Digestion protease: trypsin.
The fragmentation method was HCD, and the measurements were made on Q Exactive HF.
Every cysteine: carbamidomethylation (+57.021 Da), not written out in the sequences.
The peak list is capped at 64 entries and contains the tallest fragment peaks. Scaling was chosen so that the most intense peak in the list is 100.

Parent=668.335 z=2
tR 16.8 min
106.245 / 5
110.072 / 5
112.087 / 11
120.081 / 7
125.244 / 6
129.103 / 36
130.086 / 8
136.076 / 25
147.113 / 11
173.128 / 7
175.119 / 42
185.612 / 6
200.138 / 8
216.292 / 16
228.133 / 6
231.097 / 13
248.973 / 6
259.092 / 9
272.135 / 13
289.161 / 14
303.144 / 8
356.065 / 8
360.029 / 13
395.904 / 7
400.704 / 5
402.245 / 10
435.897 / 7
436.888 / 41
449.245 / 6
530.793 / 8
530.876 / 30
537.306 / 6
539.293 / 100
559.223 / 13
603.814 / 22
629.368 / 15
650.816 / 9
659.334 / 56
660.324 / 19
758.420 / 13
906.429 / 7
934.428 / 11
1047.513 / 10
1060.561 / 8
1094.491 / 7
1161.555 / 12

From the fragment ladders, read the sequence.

For precursor m/z 668.335 and charge 2+: neutral mass 1334.655 Da.

y series read C-terminus first; origin at water plus a proton (19.018):
y1 175.119: +156.101 = R
y2 289.161: +114.042 = N
y3 402.245: +113.084 = L/I
y5 629.368: +227.123 = possibly A + R, or L/I + N, or Q + V
y6 758.420: +129.052 = E
From the last y ion to the intact peptide (MH+): 577.24 = an unassigned stretch

b ions in order from the N-terminus, measured from a proton (1.007):
b2 259.092: +258.085 = maybe E + E
b? 934.428: +675.336 = an unassigned stretch
b? 1047.513: +113.085 = L/I
b? 1161.555: +114.042 = N
Delta (MH+ - H2O - last b): 156.10 = R

Given the precursor mass, the b ion at 259.092 and the y ion at 758.420 break bonds that are 319.16 apart: possibly R + Y

Putting the steps together: [258.085 Da][319.16 Da]E[227.123 Da]LNR. This is not a full sequence. L = Leu or Ile.

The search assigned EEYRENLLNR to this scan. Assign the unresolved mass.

EE weighs 258.085, for the gap of 258.085.
YR weighs 319.164, for the gap of 319.16.
NL weighs 227.127, for the gap of 227.123.
Its calculated mass is 1334.658 Da, and the precursor gives 1334.655.

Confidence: 0.99
What each peak is: 112.09 (immonium R-NH3) | 136.08 (immonium Y) | 175.12 (y1) | 200.14 (internal NL-CO) | 228.13 (internal NL) | 231.10 (a2) | 259.09 (b2) | 272.14 (y2-NH3) | 289.16 (y2) | 402.25 (y3) | 449.25 (y7-NH3²⁺) | 539.29 (y8²⁺) | 603.81 (y9²⁺) | 629.37 (y5) | 659.33 (parent-H2O²⁺) | 758.42 (y6) | 906.43 (a7) | 934.43 (b7) | 1047.51 (b8) | 1060.56 (y8-NH3) | 1161.56 (b9)